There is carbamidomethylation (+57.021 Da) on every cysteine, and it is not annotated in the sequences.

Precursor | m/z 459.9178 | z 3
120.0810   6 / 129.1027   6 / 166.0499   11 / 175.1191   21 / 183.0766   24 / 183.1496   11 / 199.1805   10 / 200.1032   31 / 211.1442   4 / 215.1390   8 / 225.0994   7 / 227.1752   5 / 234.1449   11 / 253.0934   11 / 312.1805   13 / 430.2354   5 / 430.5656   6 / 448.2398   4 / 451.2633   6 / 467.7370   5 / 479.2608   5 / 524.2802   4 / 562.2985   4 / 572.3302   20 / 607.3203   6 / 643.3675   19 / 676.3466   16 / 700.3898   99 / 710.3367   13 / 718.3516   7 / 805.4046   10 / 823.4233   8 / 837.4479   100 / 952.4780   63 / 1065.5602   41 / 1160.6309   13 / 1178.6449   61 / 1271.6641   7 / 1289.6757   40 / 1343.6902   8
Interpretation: AQLLDHGALFHR
Confidence: 99%
Modifications: none; Molecular formula: C62H96N20O16; Calculated mass: 1376.7313 Da; Precursor mass error: +0.2 ppm; Matched intensity: 80%; Bond coverage: 9 of 11; Taxon: Trichoplusia ni; Order not fixed by the main ion series: A1-Q2, L9-F10
What each peak is: 120.0810: imm(F); 175.1191: y1; 183.0766: b2-NH3; 199.1805: internal LL-CO; 200.1032: b2; 225.0994: internal DH-CO; 227.1752: internal LL; 253.0934: internal DH; 312.1805: y2; 467.7370: y8-H2O^2+; 479.2608: internal LLDH; 572.3302: y4; 643.3675: y5; 700.3898: y6; 718.3516: b7-NH3; 837.4479: y7; 952.4780: y8; 1065.5602: y9; 1160.6309: y10-H2O; 1178.6449: y10; 1289.6757: y11-NH3

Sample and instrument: Species in the dataset: Spodoptera frugiperda and Trichoplusia ni. Experimental condition: strain: High Five; material: cells; extract: tryptic peptides, high pH reversed-phase prefractionated; method: MaxQuant Andromeda peak list, HCD FTMS. The proteins underwent trypsin digestion. The software merged each recognised isotope cluster into one peak at charge 1.